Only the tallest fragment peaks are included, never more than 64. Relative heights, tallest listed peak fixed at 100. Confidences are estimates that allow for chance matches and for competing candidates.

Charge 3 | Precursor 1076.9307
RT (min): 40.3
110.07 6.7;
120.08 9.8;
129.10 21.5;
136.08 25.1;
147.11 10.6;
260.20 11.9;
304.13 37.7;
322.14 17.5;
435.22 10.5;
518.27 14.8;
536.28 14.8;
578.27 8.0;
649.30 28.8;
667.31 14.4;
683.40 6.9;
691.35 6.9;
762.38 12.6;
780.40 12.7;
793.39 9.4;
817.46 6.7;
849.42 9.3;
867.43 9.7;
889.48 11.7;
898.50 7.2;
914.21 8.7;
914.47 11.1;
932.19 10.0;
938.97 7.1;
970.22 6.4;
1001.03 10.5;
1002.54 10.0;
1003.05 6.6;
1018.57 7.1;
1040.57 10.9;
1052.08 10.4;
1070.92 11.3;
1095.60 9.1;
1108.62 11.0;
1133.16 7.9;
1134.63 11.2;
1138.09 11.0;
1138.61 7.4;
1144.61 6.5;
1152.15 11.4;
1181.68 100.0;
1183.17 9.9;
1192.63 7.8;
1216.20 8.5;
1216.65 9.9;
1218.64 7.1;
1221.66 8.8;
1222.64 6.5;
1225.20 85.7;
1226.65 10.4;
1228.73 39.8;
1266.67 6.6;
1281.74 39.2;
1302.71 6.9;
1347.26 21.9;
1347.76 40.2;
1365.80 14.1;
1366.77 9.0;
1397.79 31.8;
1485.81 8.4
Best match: ASYLTMLSPSVSGKVDKVHPLFNVGEIVLK (confidence 90%)
Molecular formula: C148H242N36O42S | Calculated monoisotopic mass: 3227.7628 Da | Mass error: +2.3 ppm | Intensity explained: 71% | Bond coverage: 12 of 29 | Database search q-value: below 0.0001 | Measured neutral mass: 3227.770 Da
Explained peaks:
147.11: y1
260.20: y2
1018.57: y9
1228.73: y11
1365.80: y12
683.40: y12²⁺
1133.16: y21²⁺
1181.68: y22²⁺
1225.20: y23²⁺
1281.74: y24²⁺
1347.26: y25²⁺
1397.79: y26²⁺
322.14: b3
435.22: b4
536.28: b5
667.31: b6
780.40: b7
867.43: b8
1001.03: b19²⁺
129.10: y1-H2O
1347.76: y12-H2O
1216.20: y23-H2O²⁺
304.13: b3-H2O
518.27: b5-H2O
649.30: b6-H2O
762.38: b7-H2O
849.42: b8-H2O
1070.92: p-H2O³⁺
110.07: immonium H
120.08: immonium F
136.08: immonium Y

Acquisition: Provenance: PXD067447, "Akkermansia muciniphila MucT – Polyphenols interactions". Species: Akkermansia muciniphila ATCC BAA-835. The sample: strain: MucT (ATCC BAA-835); material: cells; medium: basal medium; treatment: vehicle control; time: 21 h. Peptides were produced with trypsin as the protease. Instrument: Orbitrap Exploris 480 (fragmentation by HCD).